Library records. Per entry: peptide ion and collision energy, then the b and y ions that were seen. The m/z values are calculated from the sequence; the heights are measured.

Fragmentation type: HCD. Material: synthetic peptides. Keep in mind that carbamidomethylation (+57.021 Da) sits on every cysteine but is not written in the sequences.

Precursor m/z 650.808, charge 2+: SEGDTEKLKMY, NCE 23
182.081|100.0 "y1"
217.082|30.0 "b2"
274.103|6.0 "b3"
313.122|46.0 "y2"
389.130|9.0 "b4"
441.217|14.0 "y3"
490.178|3.0 "b5"
494.751|13.0 "b9²⁺"
542.771|51.0 "y9²⁺"
554.301|7.0 "y4"
560.271|96.0 "b10²⁺"
607.292|9.0 "y10²⁺"
619.221|6.0 "b6"
682.396|8.0 "y5"
747.316|7.0 "b7"
811.438|7.0 "y6"
860.400|27.0 "b8"
912.486|14.0 "y7"
988.495|48.0 "b9"
1027.513|4.0 "y8"
1084.534|31.0 "y9"

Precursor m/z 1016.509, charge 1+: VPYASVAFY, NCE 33
182.081|5.1 "y1"
197.128|57.6 "b2"
329.150|16.9 "y2"
360.192|54.2 "b3"
400.187|3.4 "y3"
431.229|84.8 "b4"
518.261|100.0 "b5"
617.329|30.5 "b6"
688.366|32.2 "b7"
835.435|3.4 "b8"
917.440|3.4 "y8"

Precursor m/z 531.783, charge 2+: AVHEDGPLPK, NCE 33
147.113|30.0 "y1"
171.113|20.0 "b2"
244.166|100.0 "y2"
308.172|22.0 "b3"
353.661|4.0 "b7²⁺"
437.214|8.0 "b4"
446.730|88.0 "y8²⁺"
454.302|2.0 "y4"
496.264|7.0 "y9²⁺"
511.324|21.0 "y5"
552.241|10.0 "b5"
609.263|19.0 "b6"
626.351|18.0 "y6"
706.315|8.0 "b7"
755.393|30.0 "y7"
819.400|26.0 "b8"
892.452|39.0 "y8"

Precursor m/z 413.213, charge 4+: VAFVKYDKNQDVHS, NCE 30
106.050|31.0 "y1"
171.113|34.0 "b2"
243.109|75.0 "y2"
318.181|14.0 "b3"
342.177|46.0 "y3"
411.867|15.0 "y10³⁺"
414.204|17.0 "y7²⁺"
444.890|16.0 "y11³⁺"
457.204|23.0 "y4"
471.717|15.0 "y8²⁺"
493.912|46.0 "y12³⁺"
517.591|83.0 "y13³⁺"
553.249|62.0 "y9²⁺"
585.263|15.0 "y5"
597.319|4.0 "b10²⁺"
617.297|100.0 "y10²⁺"
654.833|9.0 "b11²⁺"
666.831|56.0 "y11²⁺"
699.306|25.0 "y6"
740.365|11.0 "y12²⁺"
827.401|7.0 "y7"
942.428|12.0 "y8"
1105.491|16.0 "y9"

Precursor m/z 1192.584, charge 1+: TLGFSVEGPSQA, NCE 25
218.114|10.0 "y2"
402.198|39.0 "y4"
459.220|100.0 "y5"
588.262|85.0 "y6"
605.329|14.0 "b6"
687.331|25.0 "y7"
734.372|39.0 "b7"
774.363|33.0 "y8"
791.393|29.0 "b8"
978.453|34.0 "y10"
1103.537|32.0 "b11"

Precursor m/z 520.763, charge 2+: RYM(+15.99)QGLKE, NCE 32
148.060|8.0 "y1"
276.155|39.0 "y2"
298.136|7.0 "b4²⁺"
320.172|2.0 "b2"
326.647|12.0 "b5²⁺"
389.239|2.0 "y3"
446.261|3.0 "y4"
447.237|1.0 "b7²⁺"
467.207|7.0 "b3"
574.320|1.0 "y5"
595.266|5.0 "b4"
652.287|31.0 "b5"
721.355|1.0 "y6"
765.371|100.0 "b6"
893.466|4.0 "b7"

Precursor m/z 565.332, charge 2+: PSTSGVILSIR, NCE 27
175.119|9.0 "y1"
185.092|48.0 "b2"
286.140|16.0 "b3"
288.203|4.0 "y2"
373.172|13.0 "b4"
375.235|18.0 "y3"
430.193|4.0 "b5"
473.290|3.0 "y9²⁺"
488.319|27.0 "y4"
529.262|17.0 "b6"
601.403|56.0 "y5"
642.346|7.0 "b7"
700.472|21.0 "y6"
755.430|6.0 "b8"
757.493|67.0 "y7"
842.462|3.0 "b9"
844.525|78.0 "y8"
945.573|100.0 "y9"
955.546|4.0 "b10"
1032.605|89.0 "y10"

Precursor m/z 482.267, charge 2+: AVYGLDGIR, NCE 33
171.113|17.0 "b2"
175.119|13.0 "y1"
288.203|2.0 "y2"
334.176|2.0 "b3"
345.224|36.0 "y3"
391.198|3.0 "b4"
397.214|4.0 "y7²⁺"
460.251|17.0 "y4"
504.282|1.0 "b5"
573.336|17.0 "y5"
630.357|66.0 "y6"
793.420|100.0 "y7"

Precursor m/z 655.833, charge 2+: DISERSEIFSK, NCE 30
147.113|49.0 "y1"
229.118|13.0 "b2"
234.145|96.0 "y2"
381.213|45.0 "y3"
409.188|7.0 "b7²⁺"
433.740|6.0 "y7²⁺"
465.730|2.0 "b8²⁺"
494.297|20.0 "y4"
541.777|22.0 "y9²⁺"
582.780|2.0 "b10²⁺"
598.320|72.0 "y10²⁺"
601.294|5.0 "b5"
623.340|5.0 "y5"
688.326|2.0 "b6"
710.372|5.0 "y6"
817.369|76.0 "b7"
866.473|5.0 "y7"
930.453|100.0 "b8"
995.516|3.0 "y8"
1077.521|93.0 "b9"
1082.548|31.0 "y9"
1164.553|41.0 "b10"

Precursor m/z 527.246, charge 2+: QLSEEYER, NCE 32
175.119|18.9 "y1"
242.150|7.4 "b2"
304.162|10.5 "y2"
406.675|2.1 "y6²⁺"
467.225|28.4 "y3"
596.267|42.1 "y4"
725.310|22.1 "y5"
812.342|100.0 "y6"
879.373|2.1 "b7"
925.426|8.4 "y7"